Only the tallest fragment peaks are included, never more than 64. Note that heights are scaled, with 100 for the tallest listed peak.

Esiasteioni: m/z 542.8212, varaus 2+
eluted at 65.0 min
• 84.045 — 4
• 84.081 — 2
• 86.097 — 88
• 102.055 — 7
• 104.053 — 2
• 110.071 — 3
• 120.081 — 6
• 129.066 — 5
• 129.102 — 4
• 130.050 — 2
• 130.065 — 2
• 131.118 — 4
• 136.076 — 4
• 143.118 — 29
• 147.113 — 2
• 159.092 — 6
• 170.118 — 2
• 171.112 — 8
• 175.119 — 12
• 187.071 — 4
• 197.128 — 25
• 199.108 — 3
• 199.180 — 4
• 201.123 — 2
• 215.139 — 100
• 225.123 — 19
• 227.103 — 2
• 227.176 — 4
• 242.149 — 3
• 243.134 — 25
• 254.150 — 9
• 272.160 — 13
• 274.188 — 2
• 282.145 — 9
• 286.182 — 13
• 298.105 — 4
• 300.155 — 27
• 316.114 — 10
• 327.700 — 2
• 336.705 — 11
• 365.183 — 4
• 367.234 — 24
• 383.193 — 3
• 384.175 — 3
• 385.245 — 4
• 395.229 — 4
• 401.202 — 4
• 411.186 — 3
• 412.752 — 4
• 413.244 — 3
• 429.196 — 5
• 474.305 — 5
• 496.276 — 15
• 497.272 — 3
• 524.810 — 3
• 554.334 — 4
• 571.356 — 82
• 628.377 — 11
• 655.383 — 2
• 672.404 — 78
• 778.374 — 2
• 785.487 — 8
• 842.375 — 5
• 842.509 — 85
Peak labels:
imm. E-H2O 84.045
imm. L/I 86.097
a1 102.055
internal IG-CO 143.118
internal IG 171.112
y1 175.119
internal TP 199.108
internal SL 201.123
a2 215.139
b2-H2O 225.123
b2 243.134
a3 272.160
y2 274.188
b3-H2O 282.145
y5++ 286.182
b3 300.155
y6-H2O++ 327.700
y6++ 336.705
a4 385.245
b4-H2O 395.229
y8-H2O++ 412.752
b4 413.244
y4 474.305
b5-H2O 496.276
y5-NH3 554.334
y5 571.356
y6-NH3 655.383
y6 672.404
y7 785.487
y8 842.509
Sequences that fit:
1. EIGITPSLVR: 0.99
Calculated monoisotopic mass: 1083.6288 Da
Precursor error: -0.9 ppm
Intensity explained: 79%
Observed mass: 1083.628 Da
Residues the ladder does not order: E1-I2, S7-L8

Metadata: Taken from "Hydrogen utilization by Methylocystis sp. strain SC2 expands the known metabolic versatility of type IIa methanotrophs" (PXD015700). Derived from Methylocystis hydrogenophila. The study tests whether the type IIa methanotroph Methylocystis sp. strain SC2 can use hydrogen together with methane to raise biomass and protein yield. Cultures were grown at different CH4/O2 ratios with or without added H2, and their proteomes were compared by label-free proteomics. Experimental condition: strain: SC2; material: cells. For digestion, trypsin was used. MS instrument: Q Exactive.